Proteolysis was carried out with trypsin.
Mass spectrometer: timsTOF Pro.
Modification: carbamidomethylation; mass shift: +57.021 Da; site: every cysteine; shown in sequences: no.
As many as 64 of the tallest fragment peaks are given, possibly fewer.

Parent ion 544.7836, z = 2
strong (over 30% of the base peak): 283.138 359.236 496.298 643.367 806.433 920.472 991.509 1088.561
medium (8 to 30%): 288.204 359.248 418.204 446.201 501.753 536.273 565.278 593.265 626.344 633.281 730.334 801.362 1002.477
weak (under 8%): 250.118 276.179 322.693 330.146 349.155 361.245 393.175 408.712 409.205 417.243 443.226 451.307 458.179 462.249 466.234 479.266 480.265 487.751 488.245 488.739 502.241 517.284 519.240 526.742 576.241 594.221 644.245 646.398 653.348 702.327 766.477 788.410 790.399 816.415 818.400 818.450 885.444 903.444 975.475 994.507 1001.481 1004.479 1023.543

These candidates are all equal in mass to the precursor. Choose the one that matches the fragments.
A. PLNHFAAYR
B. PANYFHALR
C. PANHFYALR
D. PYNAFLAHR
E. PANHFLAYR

The answer is B, PANYFHALR. Matched b and y ions stand at 3 for A, 12 for B, 8 for C, 5 for D and 4 for E.

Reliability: 99%
Marked peaks: 283.138 b3, 288.204 y2, 359.236 y3, 446.201 b4, 479.266 y4-NH3, 487.751 y8-NH3(2+), 496.298 y4, 536.273 precursor-NH3(2+), 565.278 a5, 576.241 b5-NH3, 593.265 b5, 626.344 y5-NH3, 643.367 y5, 730.334 b6, 801.362 b7, 806.433 y6, 903.444 y7-NH3, 920.472 y7, 991.509 y8, 1088.561 precursor